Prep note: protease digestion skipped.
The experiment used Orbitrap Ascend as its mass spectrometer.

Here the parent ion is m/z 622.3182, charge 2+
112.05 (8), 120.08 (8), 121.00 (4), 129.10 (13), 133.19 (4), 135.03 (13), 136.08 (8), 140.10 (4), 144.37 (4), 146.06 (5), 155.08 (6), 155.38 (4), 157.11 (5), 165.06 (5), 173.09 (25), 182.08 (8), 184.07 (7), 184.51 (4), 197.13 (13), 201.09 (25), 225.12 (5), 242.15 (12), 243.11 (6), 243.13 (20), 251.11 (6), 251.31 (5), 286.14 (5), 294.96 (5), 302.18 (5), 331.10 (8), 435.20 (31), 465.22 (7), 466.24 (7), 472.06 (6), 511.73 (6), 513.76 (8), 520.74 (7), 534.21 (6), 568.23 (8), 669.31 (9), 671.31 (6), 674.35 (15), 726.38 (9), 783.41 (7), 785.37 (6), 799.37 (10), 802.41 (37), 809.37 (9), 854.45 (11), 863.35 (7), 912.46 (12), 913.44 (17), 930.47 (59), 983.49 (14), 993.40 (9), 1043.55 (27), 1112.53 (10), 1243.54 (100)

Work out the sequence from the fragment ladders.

For the precursor at m/z 622.3182 in charge state 2+, the neutral mass is 1242.622 Da.

y ions read from the C-terminal end; the starting point is water plus a proton (19.018):
y ion 674.35: +655.33 = an unassigned stretch
y ion 802.41: +128.06 = Q
y ion 930.47: +128.06 = Q
y ion 1043.55: +113.08 = L/I
MH+ - last y ion: 200.08 = possibly A + E, or C + P

b ions read from the N-terminal end; the starting point is a proton (1.007):
b2 201.09: +200.08 = possibly A + E
b ion 726.38: +525.29 = an unassigned stretch
b ion 854.45: +128.07 = Q
b ion 983.49: +129.04 = E
b ion 1112.53: +129.04 = E
Mass difference, last b ion to MH+ minus H2O: 113.09 = L/I

Across the two ladders, b 726.38 to the complement of y 674.35: 156.09 = R

From these steps alone: [gap 200.08]LQQRQEEL. Leu and Ile weigh the same, so both are written L.

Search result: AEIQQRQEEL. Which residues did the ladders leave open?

AE weighs 200.080, for the gap of 200.08.
Calculated mass 1242.620 Da; observed 1242.622 Da.

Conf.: firm, 99%
Identified fragments: {"930.47": "y7", "802.41": "y6", "1043.55": "y8", "201.09": "b2", "173.09": "a2", "243.13": "y2-H2O", "913.44": "y7-NH3", "674.35": "y5", "983.49": "b8", "242.15": "int(IQ)", "912.46": "y7-H2O", "854.45": "b7", "1112.53": "b9", "726.38": "b6", "513.76": "y8-NH3^2", "785.37": "y6-NH3"}